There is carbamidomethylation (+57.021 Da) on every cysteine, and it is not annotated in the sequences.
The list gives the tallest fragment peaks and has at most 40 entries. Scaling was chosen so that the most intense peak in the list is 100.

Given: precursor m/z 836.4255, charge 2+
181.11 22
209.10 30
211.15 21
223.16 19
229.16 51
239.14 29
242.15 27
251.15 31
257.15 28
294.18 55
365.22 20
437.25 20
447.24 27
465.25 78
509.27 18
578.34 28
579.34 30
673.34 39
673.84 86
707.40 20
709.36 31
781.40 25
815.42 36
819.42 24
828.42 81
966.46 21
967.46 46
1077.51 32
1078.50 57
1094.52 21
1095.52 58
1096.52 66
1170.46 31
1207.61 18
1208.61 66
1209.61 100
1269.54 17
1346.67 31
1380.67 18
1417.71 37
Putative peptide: [+42.0106]-TLAHLQEGPSSGSAFK [0.35]
Measured neutral mass: 1670.836 Da
Fragment ions: 294.18 y2; 365.22 y3; 509.27 y5; 966.46 y10; 1094.52 y11; 1207.61 y12; 257.15 b2; 465.25 b4; 578.34 b5; 239.14 b2-H2O; 447.24 b4-H2O; 229.16 a2; 437.25 a4

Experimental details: The sample under study is from Bombyx mori. Digestion enzyme: trypsin. The instrument was Orbitrap Exploris 480, and the fragmentation method was HCD.